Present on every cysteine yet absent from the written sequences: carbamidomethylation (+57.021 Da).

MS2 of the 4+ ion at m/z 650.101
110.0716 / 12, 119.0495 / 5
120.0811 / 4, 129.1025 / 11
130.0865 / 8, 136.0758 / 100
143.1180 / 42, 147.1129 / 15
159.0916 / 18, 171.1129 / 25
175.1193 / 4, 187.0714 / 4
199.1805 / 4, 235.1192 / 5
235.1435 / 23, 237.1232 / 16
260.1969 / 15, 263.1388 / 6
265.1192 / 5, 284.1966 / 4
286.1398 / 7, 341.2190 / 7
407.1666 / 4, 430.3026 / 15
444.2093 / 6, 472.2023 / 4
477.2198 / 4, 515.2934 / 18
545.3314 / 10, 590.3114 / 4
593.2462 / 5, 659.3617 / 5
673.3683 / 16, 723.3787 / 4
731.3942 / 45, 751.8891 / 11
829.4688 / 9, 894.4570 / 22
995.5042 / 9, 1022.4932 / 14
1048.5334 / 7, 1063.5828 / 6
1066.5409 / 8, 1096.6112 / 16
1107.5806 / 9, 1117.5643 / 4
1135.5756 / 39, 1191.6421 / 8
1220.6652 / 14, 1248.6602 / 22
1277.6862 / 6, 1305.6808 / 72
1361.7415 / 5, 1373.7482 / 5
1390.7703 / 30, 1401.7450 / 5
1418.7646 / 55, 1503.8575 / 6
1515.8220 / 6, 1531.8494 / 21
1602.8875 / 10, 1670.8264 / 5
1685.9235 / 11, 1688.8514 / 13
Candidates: {"AVIGLTHHPHQNLLATYGEDGLLK": "99%"}
Chemical formula: C117H185N33O34
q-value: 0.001
Protein match: WD40 repeat-containing protein SMU1 (LOC118270110, A0A9R0D673)
Species: Spodoptera frugiperda
Precursor neutral mass: 2596.375 Da
Order not shown by the fragments: A1-V2, L5-H8, P9-H10, G18-E19, G21-L22
Marked peaks:
immonium Y: 136.0758
b12: 1305.6808
b13: 1418.7646
y7: 731.3942
a2: 143.1180
a13: 1390.7703
b2: 171.1129
y8: 894.4570
b14: 1531.8494
internal-TY-CO: 237.1232
y1: 147.1129
y4: 430.3026
y2: 260.1969
immonium H: 110.0716
y1-H2O: 129.1025
b16-H2O: 1685.9235
y5: 545.3314
b15: 1602.8875
b8: 829.4688
y9: 995.5042
y10: 1066.5409
y1-NH3: 130.0865
b11: 1191.6421
internal-DGL: 286.1398
y10-H2O: 1048.5334
b4: 341.2190
b10: 1063.5828
a12: 1277.6862
a14: 1503.8575
b13-NH3: 1401.7450
internal-TY: 265.1192
internal-HP: 235.1192
internal-PHQN: 477.2198
b3: 284.1966
y11++: 590.3114
internal-GE: 187.0714

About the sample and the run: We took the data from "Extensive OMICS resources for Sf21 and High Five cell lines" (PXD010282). Species listed for the study: Spodoptera frugiperda and Trichoplusia ni. The proteins were cleaved with trypsin. Charge deconvolution was applied to those fragments whose charge was readable.